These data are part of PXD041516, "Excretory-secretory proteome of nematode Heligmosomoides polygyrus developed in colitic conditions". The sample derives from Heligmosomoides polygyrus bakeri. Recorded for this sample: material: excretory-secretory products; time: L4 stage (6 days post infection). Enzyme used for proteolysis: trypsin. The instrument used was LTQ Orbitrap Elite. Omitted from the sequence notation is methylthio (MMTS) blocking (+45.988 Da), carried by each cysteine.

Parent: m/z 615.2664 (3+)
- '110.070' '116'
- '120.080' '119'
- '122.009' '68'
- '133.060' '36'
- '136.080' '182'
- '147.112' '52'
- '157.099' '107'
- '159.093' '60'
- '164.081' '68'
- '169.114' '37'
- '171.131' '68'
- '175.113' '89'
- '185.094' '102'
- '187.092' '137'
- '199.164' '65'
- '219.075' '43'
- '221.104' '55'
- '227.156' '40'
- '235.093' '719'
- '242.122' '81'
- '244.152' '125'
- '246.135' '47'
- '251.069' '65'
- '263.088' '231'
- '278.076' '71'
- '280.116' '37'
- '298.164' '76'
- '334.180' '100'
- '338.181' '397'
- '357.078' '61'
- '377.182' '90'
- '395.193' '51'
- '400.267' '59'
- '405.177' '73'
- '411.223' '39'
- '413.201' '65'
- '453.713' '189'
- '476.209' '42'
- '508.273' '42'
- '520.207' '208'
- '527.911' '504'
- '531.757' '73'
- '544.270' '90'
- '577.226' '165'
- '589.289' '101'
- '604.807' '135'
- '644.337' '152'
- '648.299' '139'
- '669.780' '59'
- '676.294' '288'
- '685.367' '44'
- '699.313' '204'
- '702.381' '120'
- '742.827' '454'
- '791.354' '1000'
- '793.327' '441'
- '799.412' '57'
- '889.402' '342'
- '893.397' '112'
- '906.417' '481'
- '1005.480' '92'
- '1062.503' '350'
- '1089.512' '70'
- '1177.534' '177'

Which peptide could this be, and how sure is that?
#1 ICPSGYDGVLCDERPK	confident, 99%

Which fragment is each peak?
y14^2 at 791.354 | a2 at 235.093 | y7 at 906.417 | y13^2 at 742.827 | y6 at 793.327 | y9 at 1062.503 | b2 at 263.088 | int PSGYD at 520.207 | y12^2 at 699.313 | y7^2 at 453.713 | y10 at 1177.534 | int PSGYDG at 577.226 | y5 at 644.337 | int GV at 157.099 | y8 at 1005.480 | int PSGY at 405.177 | y9^2 at 531.757 | y3 at 400.267 | y1 at 147.112

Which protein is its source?
Metalloendopeptidase (HPBE_LOCUS16642, A0A183G4Z8), residues 385 to 400.

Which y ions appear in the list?
y1, y3, y5, y6, y7, y8, y9, y10, y12, y13 and y14.

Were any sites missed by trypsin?
The peptide contains none.